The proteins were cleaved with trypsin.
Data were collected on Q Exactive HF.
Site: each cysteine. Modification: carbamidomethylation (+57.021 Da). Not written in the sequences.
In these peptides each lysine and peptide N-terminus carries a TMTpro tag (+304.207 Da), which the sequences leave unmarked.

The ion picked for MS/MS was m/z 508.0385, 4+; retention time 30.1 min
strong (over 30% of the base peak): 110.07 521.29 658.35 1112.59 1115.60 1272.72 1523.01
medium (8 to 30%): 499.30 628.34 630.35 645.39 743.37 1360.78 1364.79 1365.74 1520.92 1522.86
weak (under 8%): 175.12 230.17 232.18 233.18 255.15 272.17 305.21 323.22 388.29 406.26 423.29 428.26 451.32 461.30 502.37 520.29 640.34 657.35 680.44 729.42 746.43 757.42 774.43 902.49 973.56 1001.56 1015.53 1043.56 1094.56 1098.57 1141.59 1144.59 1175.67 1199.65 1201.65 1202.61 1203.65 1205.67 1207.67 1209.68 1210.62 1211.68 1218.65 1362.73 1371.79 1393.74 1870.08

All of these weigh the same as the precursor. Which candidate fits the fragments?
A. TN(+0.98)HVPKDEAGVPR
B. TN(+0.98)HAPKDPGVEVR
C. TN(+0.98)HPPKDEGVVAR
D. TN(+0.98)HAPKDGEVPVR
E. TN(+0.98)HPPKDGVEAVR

A = TN(+0.98)HVPKDEAGVPR.

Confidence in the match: secure
Peaks accounted for:
1272.72 → y9
521.29 → b2
658.35 → b3
110.07 → imm. H
630.35 → a3
628.34 → y6
499.30 → y5
645.39 → int. PKD
743.37 → y7
1175.67 → y8
255.15 → y2-NH3
305.21 → cleaved tag
428.26 → y4
175.12 → y1
729.42 → a4
272.17 → y2
757.42 → b4
640.34 → b3-H2O
774.43 → int. PKDE
1371.79 → y10
902.49 → int. PKDEAG
406.26 → b1